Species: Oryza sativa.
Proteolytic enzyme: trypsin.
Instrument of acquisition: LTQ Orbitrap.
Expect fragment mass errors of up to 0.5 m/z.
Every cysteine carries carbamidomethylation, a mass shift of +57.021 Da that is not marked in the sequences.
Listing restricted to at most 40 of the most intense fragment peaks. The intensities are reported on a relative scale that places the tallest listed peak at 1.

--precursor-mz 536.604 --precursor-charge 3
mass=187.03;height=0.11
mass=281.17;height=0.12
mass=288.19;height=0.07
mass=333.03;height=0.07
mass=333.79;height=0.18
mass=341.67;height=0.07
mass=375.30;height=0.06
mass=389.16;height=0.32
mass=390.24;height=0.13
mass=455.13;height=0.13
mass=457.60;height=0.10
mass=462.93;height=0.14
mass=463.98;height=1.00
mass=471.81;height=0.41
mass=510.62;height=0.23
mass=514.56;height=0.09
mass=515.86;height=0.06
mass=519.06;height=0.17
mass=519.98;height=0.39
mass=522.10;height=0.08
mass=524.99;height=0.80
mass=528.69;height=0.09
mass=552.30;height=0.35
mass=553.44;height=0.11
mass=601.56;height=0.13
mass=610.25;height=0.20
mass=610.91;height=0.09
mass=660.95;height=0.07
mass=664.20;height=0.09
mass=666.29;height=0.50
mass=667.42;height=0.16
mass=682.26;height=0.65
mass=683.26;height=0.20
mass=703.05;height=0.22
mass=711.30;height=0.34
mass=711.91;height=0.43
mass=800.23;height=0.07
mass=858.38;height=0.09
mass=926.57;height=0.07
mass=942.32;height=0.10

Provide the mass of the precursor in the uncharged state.
1606.790 Da, i.e. (m/z − 1.00728) × 3.

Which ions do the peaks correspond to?
| m/z | ion |
|---|---|
| 288.19 | y2 |
| 389.16 | y3 |
| 552.30 | y4 |
| 666.29 | y5 |
| 333.79 | y5^2 |
| 926.57 | y7 |
| 463.98 | y7^2 |
| 514.56 | y8^2 |
| 711.30 | y12^2 |
| 187.03 | b2 |
| 682.26 | b7 |
| 341.67 | b7^2 |
| 942.32 | b9 |
| 471.81 | b9^2 |
| 528.69 | b10^2 |
| 610.25 | b11^2 |
| 660.95 | b12^2 |
| 553.44 | y4+i |
| 667.42 | y5+i |
| 683.26 | b7+i |

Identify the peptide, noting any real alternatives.
DASGHLTPYNYTLR
Estimated probability: 0.99

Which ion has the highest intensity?
It is y7^2 at m/z 463.98: the last 7 residues (PYNYTLR), charge 2+.